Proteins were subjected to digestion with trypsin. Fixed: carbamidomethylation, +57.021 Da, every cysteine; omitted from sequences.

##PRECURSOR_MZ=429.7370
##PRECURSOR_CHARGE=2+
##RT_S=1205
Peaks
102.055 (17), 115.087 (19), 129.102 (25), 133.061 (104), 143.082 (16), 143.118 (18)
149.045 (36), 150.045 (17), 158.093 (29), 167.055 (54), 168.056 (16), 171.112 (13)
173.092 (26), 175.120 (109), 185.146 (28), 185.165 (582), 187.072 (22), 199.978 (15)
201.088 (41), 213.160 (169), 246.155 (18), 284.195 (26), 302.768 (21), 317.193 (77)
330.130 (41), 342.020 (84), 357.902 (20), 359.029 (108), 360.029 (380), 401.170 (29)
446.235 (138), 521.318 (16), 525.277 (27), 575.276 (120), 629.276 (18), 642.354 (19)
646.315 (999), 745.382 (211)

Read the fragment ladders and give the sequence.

The precursor at m/z 429.7370 with charge 2+ has a neutral mass of 857.459 Da.

From a start of water plus a proton (19.018), the y ions read from the C-terminal end:
y1 175.120: +156.102 = R
y2 246.155: +71.035 = A
y3 317.193: +71.038 = A
y4 446.235: +129.042 = E
y5 575.276: +129.041 = E
y6 646.315: +71.039 = A
y7 745.382: +99.067 = V
Going from the last y ion to the whole peptide (MH+): 113.08 = L/I

b fragments, read from the N-terminus, starting with one proton (1.007):
b2 213.160: +212.153 = perhaps L/I + V (order unknown)
b3 284.195: +71.035 = A

The peptide matched here is IVAEEAAR; its mass is calculated as 857.461 Da. Telling L from I takes more than these masses.

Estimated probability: 99%
Assigned peaks:
  102.06 immonium E
  115.09 int. AA-CO
  143.08 int. AA
  143.12 int. VA-CO
  158.09 y1-NH3
  171.11 int. VA
  173.09 int. AE-CO
  175.12 y1
  185.17 a2
  201.09 int. AE
  213.16 b2
  246.16 y2
  284.20 b3
  317.19 y3
  330.13 int. AEE
  446.24 y4
  575.28 y5
  646.32 y6
  745.38 y7